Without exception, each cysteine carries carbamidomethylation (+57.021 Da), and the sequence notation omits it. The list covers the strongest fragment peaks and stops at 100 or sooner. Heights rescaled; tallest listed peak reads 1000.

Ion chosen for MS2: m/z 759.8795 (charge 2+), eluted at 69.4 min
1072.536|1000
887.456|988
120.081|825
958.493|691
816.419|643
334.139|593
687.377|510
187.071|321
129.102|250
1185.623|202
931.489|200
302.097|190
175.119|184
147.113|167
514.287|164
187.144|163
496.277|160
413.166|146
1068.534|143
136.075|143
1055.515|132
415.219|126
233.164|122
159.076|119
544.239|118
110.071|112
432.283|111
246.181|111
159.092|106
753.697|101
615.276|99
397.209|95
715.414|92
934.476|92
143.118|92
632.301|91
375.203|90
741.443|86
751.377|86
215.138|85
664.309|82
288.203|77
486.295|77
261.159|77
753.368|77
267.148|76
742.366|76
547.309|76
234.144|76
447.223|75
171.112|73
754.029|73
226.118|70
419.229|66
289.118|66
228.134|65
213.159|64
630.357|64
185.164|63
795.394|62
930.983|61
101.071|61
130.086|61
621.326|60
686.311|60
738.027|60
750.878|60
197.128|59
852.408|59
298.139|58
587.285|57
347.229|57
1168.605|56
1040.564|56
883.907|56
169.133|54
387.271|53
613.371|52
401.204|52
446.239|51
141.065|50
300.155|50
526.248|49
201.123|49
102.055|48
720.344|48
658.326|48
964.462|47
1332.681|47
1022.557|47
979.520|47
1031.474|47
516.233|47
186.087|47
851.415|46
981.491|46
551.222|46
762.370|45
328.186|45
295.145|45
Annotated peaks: y1 +R 175.119, y2 +L 288.203, y3 +V 387.271, y5 +NE 630.357, y6 +G 687.377, y7 +E 816.419, y8 +A 887.456, y9 +A 958.493, y10 +N 1072.536, y11 +L 1185.623, y12 +F 1332.681, b2 +GE 187.071, b3 +F 334.139, b4 +L 447.223, b6 +NA 632.301, y10-NH3 1055.515, b5-NH3 544.239, b6-NH3 615.276, b7-NH3 686.311, a2 159.076, a4 419.229, p-H2O(2+) 750.878, VL-CO internal 185.164, NA internal 186.087, VL internal 213.159, LN internal 228.134, FL-CO internal 233.164, FL internal 261.159, FLN internal 375.203, FLNA internal 446.239, Imm-E 102.055, Imm-F 120.081, p-H2O(2+)+i 751.377
ID: GEFLNAAEGNEVLR
Certainty: almost certain
Alternative assignments: none found
PTMs: none
Chemical formula: C65H103N19O23
Monoisotopic mass: 1517.7474 Da
Explained intensity: 58%
Cleavages seen: 11 of 13
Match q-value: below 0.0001

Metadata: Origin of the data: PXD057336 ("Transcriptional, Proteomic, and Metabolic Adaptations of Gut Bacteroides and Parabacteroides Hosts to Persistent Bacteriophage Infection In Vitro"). Proteolysis was carried out with trypsin. Fragmentation: HCD; instrument: Orbitrap Exploris 480.